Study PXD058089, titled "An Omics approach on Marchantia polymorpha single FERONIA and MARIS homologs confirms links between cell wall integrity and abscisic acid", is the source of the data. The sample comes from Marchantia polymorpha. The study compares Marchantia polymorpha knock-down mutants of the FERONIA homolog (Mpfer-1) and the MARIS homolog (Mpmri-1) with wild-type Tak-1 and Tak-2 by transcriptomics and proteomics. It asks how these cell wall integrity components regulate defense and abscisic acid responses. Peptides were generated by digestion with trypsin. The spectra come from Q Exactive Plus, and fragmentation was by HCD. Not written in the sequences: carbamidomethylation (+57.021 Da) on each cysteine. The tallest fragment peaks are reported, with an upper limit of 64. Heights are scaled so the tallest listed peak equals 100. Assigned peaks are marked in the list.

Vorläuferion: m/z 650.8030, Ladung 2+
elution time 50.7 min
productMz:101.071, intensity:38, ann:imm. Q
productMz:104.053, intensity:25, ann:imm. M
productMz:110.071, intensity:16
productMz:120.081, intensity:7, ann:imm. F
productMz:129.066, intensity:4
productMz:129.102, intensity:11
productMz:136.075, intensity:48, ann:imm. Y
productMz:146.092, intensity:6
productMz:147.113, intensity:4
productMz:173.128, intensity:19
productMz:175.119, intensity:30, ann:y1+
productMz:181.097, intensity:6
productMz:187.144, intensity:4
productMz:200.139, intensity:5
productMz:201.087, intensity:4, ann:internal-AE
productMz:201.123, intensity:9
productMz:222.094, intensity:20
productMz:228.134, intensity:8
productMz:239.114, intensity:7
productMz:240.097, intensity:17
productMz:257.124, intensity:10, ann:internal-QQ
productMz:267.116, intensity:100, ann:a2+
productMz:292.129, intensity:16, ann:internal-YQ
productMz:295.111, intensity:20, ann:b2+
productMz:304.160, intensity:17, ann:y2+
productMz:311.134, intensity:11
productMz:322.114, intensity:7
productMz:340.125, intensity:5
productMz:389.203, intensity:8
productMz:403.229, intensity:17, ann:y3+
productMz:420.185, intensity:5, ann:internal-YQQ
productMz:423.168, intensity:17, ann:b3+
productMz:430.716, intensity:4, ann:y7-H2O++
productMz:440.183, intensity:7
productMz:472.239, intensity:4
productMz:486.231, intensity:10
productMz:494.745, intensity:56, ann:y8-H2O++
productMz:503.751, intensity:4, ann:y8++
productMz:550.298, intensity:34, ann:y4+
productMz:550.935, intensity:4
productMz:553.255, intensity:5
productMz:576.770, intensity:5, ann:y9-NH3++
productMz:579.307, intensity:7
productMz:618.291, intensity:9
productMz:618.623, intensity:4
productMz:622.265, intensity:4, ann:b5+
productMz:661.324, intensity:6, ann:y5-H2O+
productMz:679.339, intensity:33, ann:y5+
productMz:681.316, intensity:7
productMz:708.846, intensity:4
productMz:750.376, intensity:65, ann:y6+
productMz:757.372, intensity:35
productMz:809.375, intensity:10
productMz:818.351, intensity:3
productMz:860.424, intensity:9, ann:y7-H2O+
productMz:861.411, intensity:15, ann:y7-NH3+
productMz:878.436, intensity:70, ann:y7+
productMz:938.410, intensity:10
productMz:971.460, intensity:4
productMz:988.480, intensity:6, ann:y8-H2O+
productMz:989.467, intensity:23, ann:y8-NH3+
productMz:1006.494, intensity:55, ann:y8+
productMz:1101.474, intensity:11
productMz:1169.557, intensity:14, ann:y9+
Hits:
1) MYQQAEFVER (99%)
Mods: none
Elemental formula: C57H85N15O18S
Mass error: -0.2 ppm
Share of listed intensity explained: 72%
Bond coverage: 9 of 9
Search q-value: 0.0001
From protein: Nucleoporin NSP1-like C-terminal domain-containing protein (AXG93_1052s1190, A0A176VWN8)
Measured neutral mass: 1299.591 Da
Residues the ladder does not order: none